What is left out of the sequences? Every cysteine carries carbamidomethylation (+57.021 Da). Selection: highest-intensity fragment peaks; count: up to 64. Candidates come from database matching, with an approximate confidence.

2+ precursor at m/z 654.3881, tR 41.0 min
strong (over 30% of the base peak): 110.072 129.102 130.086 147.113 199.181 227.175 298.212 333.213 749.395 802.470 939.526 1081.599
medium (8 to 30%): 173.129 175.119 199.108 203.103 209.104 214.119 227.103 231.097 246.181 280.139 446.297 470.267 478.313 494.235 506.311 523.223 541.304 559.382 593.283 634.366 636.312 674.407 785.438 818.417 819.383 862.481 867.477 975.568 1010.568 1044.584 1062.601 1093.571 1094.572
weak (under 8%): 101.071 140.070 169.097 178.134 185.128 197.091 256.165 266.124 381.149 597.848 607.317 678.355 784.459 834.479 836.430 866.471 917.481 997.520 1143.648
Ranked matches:
- LLAAHQDLLSVK - 99%
Mods: none; Chemical formula: C59H102N16O17; Calculated mass: 1306.7609 Da; Share of listed intensity explained: 79%; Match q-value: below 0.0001; Precursor neutral mass: 1306.762 Da; Order taken from the database: none
Explained peaks: y1 +K (147.113), y2 +V (246.181), y3 +S (333.213), y4 +L (446.297), y5 +L (559.382), y6 +D (674.407), y7 +Q (802.470), y8 +H (939.526), y8++ (470.267), y9 +A (1010.568), y10 +A (1081.599), y10++ (541.304), y11++ +L (597.848), b2 +LL (227.175), b3 +A (298.212), b5 +AH (506.311), b6 +Q (634.366), b7 +D (749.395), b8 +L (862.481), b9 +L (975.568), b10 +S (1062.601), y1-H2O (129.102), y1-NH3 (130.086), y7-H2O (784.459), y7-NH3 (785.438), b10-H2O (1044.584), b11-H2O (1143.648), a2 (199.181), a5 (478.313), a8 (834.479), int(LA) (185.128), int(AH) (209.104), int(LAA) (256.165), int(HQ) (266.124), int(AAH) (280.139), int(HQD) (381.149), int(HQDL) (494.235), imm. Q (101.071), imm. H (110.072)

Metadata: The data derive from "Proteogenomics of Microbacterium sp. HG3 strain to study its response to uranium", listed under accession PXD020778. Organism: Microbacterium sp. Recorded for this sample: strain: HG3. The sample was digested using trypsin. Instrument for these spectra: Q Exactive HF.